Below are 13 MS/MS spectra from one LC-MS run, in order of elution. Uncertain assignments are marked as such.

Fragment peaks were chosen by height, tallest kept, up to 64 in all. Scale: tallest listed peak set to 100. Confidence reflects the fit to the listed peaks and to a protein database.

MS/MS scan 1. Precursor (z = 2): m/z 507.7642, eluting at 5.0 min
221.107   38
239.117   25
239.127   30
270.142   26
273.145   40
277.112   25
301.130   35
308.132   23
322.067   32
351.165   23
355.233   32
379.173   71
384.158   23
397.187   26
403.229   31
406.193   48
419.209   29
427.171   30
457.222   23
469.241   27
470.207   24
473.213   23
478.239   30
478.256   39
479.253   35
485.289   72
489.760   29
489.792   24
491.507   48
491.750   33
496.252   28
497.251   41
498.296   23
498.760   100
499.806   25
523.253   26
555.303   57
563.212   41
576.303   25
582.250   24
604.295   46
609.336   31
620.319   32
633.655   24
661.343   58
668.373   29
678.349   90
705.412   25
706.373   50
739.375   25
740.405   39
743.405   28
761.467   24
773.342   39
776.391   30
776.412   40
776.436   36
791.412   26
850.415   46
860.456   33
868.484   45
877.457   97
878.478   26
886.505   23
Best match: no peptide assigned

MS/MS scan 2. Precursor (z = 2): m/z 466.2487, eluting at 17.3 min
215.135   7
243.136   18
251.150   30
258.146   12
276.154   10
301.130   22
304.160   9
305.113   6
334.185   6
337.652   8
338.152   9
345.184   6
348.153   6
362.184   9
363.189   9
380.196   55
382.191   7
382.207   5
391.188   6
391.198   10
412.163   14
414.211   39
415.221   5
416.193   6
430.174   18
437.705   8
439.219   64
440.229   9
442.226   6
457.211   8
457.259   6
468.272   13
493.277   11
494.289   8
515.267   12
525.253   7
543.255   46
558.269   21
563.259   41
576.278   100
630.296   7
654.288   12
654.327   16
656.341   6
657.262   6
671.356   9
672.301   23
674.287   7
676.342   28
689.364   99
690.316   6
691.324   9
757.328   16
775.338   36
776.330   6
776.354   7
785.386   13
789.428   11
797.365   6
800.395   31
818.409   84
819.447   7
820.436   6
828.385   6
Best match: LELHYEK - strong, 95%
PTMs: none | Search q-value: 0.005 | Residues the ladder does not order: none
Peak assignments:
mz,ion
215.14,a2
243.14,b2
251.15,internal LH
258.15,y2-H2O
276.15,y2
301.13,internal HY
345.18,y5++
362.18,internal ELH-H2O
380.20,internal ELH
412.16,internal HYE-H2O
414.21,internal LHY
430.17,internal HYE
439.22,y3
493.28,b4
543.26,internal ELHY
558.27,y4-H2O
576.28,y4
656.34,b5
671.36,y5-H2O
689.36,y5
785.39,b6
800.40,y6-H2O
818.41,y6

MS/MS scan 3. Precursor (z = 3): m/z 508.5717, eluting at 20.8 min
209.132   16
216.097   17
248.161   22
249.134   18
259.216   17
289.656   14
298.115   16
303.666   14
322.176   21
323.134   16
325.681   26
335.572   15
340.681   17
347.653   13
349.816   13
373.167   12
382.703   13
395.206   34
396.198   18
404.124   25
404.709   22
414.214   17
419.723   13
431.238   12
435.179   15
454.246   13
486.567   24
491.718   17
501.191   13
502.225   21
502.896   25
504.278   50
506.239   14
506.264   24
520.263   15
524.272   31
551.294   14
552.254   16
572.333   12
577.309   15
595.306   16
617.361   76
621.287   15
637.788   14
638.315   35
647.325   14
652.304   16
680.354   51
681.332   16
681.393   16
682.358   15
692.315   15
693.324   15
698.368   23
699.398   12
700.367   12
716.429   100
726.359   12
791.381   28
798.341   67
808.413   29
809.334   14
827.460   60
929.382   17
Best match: HLKDTMC(cam)NEFTK - strong, 90%
PTMs: carbamidomethylation on C7 | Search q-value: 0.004 | Residues the ladder does not order: H1-T5, E9-F10, T11-K12
Peak assignments:
mz,ion
248.16,y2
404.12,internal C(cam)NE
435.18,b7-NH3++
491.72,b8-H2O++
502.90,p-NH3+++
506.26,y4-H2O
524.27,y4
577.31,b5-H2O
621.29,y5-NH3
638.32,y5
698.37,a6
726.36,b6
798.34,y6
929.38,y7

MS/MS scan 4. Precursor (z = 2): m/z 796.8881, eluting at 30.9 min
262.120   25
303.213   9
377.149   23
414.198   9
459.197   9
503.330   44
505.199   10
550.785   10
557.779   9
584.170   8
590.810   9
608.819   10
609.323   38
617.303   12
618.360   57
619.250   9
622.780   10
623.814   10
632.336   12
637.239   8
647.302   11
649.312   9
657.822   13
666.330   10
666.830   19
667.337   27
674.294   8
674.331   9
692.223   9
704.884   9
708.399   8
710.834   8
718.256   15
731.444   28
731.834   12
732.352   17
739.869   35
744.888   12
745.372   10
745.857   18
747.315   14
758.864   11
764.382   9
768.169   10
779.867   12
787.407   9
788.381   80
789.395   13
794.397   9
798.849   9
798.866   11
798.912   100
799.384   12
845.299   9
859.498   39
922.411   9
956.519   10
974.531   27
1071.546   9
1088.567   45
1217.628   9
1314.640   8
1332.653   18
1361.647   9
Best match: none found

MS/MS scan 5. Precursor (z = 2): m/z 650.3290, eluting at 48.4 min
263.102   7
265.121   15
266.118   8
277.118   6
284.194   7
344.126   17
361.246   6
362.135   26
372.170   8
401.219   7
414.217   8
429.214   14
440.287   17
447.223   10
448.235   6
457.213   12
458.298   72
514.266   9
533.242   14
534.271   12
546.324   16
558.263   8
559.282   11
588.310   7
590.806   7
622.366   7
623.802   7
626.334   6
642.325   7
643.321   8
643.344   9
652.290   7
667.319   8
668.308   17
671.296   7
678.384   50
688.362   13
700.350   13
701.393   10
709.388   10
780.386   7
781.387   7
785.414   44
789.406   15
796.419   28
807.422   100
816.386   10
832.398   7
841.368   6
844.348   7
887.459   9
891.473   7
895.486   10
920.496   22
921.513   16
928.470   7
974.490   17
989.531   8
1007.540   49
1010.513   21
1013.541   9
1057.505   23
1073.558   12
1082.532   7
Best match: EYSIEGYPTIK - weak, 50% / EYSIEGYPTLK - weak, 50%
Leucine and isoleucine cannot be told apart here.
Peak assignments under the best match:
mz,ion
265.12,a2
361.25,y3
362.14,b3-H2O
440.29,y4-H2O
458.30,y4
678.38,y6
789.41,y7-H2O
807.42,y7
920.50,y8
989.53,y9-H2O
1007.54,y9

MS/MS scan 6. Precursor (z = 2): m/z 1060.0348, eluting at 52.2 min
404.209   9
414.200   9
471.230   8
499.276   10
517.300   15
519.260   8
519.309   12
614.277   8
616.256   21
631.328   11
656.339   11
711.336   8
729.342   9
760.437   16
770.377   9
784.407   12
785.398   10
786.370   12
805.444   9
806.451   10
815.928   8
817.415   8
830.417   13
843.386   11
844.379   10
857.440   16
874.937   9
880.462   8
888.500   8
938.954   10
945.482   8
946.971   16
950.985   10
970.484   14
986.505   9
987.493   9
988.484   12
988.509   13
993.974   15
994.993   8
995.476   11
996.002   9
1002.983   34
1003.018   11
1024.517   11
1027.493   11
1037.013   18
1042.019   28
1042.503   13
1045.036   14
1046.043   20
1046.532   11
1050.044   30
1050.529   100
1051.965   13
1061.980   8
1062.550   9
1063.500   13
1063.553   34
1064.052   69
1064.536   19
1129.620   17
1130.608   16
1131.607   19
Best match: unidentified

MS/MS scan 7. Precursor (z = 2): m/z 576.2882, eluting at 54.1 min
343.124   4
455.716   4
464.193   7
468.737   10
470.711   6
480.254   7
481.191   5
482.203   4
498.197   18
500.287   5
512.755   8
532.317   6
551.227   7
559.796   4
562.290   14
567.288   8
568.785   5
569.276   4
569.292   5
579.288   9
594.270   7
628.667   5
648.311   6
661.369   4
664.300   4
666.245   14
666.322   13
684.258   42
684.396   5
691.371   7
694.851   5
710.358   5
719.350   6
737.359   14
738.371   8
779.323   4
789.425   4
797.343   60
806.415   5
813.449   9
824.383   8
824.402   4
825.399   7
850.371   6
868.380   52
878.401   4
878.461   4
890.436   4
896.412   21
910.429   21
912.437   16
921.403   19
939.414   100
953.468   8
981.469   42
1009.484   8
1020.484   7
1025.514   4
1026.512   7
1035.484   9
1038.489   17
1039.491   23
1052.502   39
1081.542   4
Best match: unknown

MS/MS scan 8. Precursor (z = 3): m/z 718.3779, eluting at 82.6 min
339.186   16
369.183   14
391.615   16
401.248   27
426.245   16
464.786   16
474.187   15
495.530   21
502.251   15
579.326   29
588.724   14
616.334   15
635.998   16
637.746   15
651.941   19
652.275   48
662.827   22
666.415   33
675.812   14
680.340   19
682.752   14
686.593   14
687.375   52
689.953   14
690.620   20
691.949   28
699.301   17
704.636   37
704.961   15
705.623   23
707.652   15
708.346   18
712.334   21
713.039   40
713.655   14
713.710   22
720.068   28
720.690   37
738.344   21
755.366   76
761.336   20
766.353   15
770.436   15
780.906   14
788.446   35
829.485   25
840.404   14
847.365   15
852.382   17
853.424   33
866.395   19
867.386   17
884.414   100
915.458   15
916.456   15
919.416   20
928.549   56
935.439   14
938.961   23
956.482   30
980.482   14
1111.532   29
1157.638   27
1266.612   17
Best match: unknown

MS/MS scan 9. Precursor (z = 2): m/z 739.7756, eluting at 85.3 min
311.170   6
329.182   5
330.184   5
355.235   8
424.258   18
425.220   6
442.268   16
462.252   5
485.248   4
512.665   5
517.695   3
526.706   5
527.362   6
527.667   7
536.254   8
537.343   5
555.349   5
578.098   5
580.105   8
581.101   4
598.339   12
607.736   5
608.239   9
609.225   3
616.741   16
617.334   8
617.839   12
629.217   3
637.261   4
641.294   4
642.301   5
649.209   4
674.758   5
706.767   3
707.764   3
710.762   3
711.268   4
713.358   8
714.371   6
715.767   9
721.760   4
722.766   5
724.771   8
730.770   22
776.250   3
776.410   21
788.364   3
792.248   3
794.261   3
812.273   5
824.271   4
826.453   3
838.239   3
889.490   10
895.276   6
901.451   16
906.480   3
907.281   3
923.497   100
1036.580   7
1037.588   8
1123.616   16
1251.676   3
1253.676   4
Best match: no confident match
Several fragments fit a peptide of similar m/z: ILQSLPIDIYFR (2+, m/z 739.43): b3 355.24, b4 442.27, y3 485.25, b5 555.35, y4 598.34, y5 713.36, y7 923.50, y8 1036.58, y9 1123.62, y10 1251.68

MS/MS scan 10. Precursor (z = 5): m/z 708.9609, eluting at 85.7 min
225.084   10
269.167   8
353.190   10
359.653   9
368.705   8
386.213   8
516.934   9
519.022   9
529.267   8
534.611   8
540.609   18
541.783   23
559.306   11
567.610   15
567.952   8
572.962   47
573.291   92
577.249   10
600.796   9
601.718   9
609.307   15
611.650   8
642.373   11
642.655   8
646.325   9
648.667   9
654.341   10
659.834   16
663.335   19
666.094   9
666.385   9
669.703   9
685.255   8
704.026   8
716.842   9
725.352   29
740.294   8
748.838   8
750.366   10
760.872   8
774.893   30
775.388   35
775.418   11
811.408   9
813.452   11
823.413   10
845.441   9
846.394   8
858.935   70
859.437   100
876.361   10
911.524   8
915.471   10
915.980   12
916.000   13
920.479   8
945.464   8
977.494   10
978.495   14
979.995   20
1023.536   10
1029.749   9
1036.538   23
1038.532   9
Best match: LFTTAESLGGYESLIELPAVMTHASVPEEHRR - strong, 90%
PTMs: none | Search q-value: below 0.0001 | Residues the ladder does not order: L1-E6, L8-G9, Y11-L14, H23-V26, P27-R32
Peak assignments:
mz,ion
516.93,y13+++
540.61,y14+++
572.96,y15+++
573.29,y15+++ M+1
600.80,y10-NH3++
609.31,y10++
659.83,y11++
663.34,b6
716.84,y12-NH3++
725.35,y12++
750.37,b7
774.89,y13++
775.39,y13++ M+1
823.41,y6
845.44,b8-H2O
858.94,y15++
859.44,y15++ M+1
915.47,y16++
915.98,y16++ M+1
920.48,b9
977.49,b10
980.00,y17++
1036.54,y18++

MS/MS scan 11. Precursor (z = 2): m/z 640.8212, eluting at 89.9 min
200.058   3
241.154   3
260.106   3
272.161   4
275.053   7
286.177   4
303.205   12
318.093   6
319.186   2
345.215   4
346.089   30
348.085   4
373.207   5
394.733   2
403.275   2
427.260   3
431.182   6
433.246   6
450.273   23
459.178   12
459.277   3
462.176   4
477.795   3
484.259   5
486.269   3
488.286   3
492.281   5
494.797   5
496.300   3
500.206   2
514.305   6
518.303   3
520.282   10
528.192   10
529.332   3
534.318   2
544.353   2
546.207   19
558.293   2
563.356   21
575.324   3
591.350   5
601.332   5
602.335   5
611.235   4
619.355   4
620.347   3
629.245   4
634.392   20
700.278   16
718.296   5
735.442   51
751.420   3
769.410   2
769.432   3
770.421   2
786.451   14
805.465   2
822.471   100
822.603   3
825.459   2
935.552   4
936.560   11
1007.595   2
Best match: not identified

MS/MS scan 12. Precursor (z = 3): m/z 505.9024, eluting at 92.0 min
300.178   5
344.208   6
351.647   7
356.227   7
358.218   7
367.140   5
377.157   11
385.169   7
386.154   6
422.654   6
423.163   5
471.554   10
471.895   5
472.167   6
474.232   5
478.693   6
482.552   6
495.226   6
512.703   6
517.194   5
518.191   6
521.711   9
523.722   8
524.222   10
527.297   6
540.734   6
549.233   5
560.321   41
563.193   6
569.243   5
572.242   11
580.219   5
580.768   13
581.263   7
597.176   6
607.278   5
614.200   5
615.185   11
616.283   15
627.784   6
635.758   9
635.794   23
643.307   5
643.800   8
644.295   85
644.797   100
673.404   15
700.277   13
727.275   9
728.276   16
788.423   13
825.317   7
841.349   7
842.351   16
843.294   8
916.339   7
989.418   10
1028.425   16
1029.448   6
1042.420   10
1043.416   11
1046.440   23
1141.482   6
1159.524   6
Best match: unassigned

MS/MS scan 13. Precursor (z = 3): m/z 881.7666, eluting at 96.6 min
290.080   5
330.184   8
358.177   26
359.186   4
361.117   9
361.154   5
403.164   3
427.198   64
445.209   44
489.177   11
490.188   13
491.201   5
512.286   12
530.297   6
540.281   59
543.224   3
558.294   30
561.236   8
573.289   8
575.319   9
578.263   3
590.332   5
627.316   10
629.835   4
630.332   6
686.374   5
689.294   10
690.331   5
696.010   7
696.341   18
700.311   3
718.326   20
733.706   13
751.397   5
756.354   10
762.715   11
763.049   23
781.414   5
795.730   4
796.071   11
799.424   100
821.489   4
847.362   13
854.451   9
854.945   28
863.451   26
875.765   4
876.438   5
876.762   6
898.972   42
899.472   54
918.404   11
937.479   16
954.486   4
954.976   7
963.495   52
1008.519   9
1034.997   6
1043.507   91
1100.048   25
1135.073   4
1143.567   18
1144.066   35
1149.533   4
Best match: (pyro)-QFISLC(cam)DAQPELLHAPELEFFR - strong, 90%
PTMs: cyclisation to pyroglutamate on the N-terminus and carbamidomethylation on C6 | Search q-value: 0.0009 | Residues the ladder does not order: Q1-D7, P10-E11, P16-R22
Peak assignments:
mz,ion
361.15,internal SLC(cam)
573.29,y9++
590.33,internal PELLH
629.84,y10++
630.33,y10++ M+1
686.37,y11++
799.42,y13++
847.36,b7
854.45,y14-H2O++
854.95,y14-NH3++
863.45,y14++
875.77,p-H2O+++
898.97,y15++
899.47,y15++ M+1
918.40,b8
937.48,y7
1008.52,y8

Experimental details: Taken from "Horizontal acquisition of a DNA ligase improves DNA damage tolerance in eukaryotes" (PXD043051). Organism(s): Adineta vaga. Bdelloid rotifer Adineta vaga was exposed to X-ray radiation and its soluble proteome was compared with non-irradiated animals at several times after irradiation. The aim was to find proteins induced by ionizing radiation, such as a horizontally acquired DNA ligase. The sample: material: whole animal soluble protein extract. Enzyme used for proteolysis: trypsin. Mass spectrometer used: timsTOF Pro.